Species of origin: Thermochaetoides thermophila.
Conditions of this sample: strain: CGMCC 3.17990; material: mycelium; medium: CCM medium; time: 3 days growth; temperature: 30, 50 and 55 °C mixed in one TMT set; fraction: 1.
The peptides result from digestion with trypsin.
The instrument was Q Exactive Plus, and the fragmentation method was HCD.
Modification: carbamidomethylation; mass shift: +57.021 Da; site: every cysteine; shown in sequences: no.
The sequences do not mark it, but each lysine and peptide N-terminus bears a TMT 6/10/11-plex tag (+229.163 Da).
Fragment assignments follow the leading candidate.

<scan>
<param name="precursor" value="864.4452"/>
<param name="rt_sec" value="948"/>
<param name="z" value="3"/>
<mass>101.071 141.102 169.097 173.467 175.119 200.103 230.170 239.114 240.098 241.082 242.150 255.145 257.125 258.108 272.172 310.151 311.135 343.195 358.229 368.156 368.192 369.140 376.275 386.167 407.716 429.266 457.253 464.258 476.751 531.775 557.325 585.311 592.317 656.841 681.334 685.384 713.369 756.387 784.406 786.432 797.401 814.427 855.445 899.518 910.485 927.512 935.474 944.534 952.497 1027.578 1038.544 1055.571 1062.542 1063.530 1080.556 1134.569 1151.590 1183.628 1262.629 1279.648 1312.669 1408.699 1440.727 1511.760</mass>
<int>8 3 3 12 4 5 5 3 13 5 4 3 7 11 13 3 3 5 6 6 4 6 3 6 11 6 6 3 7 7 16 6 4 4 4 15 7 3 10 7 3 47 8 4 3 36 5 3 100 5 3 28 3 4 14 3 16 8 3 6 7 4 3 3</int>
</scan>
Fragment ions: 101.07 imm(Q); 141.10 int. PA-CO; 169.10 int. PA; 175.12 y1; 200.10 int. AQ; 230.17 tag ion; 240.10 int. QE-H2O; 242.15 int. LQ; 255.15 y2-NH3; 257.13 int. QQ; 258.11 int. QE; 272.17 y2; 358.23 b1; 368.16 int. QQE-H2O; 368.19 int. AQPA; 386.17 int. QQE; 429.27 b2; 457.25 y4; 476.75 y9 2+; 557.33 b3; 585.31 y5; 685.38 b4; 713.37 y6; 784.41 y7; 786.43 a5; 797.40 b5-NH3; 814.43 b5; 855.45 y8; 899.52 a6; 910.49 b6-NH3; 927.51 b6; 935.47 y9-NH3; 952.50 y9; 1027.58 a7; 1038.54 b7-NH3; 1055.57 b7; 1063.53 y10-NH3; 1080.56 y10; 1134.57 y11-NH3; 1151.59 y11; 1183.63 b8; 1262.63 y12-NH3; 1279.65 y12; 1312.67 b9; 1408.70 y13; 1440.73 b10; 1511.76 b11
Match: QAQQELQQQ(+0.98)QAQPAAQQGQPR
Certainty: almost certain, 99%
Could also be: n/a
Calculated monoisotopic mass: 2590.3051 Da
Mass error: +3.4 ppm
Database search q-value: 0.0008
Protein: ATP-dependent RNA helicase DHH1 (CTHT_0018310, G0S2S5)
Position in protein: 468-488